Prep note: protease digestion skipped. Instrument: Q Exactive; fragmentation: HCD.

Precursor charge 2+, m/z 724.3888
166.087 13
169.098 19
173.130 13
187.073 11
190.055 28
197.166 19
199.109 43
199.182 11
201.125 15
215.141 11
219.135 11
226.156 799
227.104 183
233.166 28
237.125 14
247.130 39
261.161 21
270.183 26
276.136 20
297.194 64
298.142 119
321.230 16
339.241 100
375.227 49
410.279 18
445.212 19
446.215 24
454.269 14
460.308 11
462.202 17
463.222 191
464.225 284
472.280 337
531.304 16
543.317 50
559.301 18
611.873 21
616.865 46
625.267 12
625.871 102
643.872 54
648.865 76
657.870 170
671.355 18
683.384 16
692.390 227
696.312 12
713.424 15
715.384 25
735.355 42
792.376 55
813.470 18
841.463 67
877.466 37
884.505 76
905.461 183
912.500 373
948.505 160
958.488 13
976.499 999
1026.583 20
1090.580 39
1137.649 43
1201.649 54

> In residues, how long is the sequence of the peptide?
Length: 12 residues.

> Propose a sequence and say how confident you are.
[Acetyl]-M[Oxidation]FRIEGLAPKLD - 99%

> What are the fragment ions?
y2 at 247.13, y3 at 375.23, y4 at 472.28, y5 at 543.32, y7 at 713.42, b1 at 190.06, b5 at 735.36, b6 at 792.38, b7 at 905.46, b8 at 976.50, b10 at 1201.65, b11(2+) at 657.87, y4-18 at 454.27, b5-64 at 671.36, b7-64 at 841.46, b8-64 at 912.50, b8-18 at 958.49, b10-64 at 1137.65, b11-18(2+) at 648.87, a7 at 877.47, a8 at 948.51, precursor-64(2+) at 692.39, precursor-18(2+) at 715.38, internal APK at 297.19, internal PKL at 339.24, internal LAPK at 410.28

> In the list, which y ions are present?
y2, y3, y4, y5 and y7.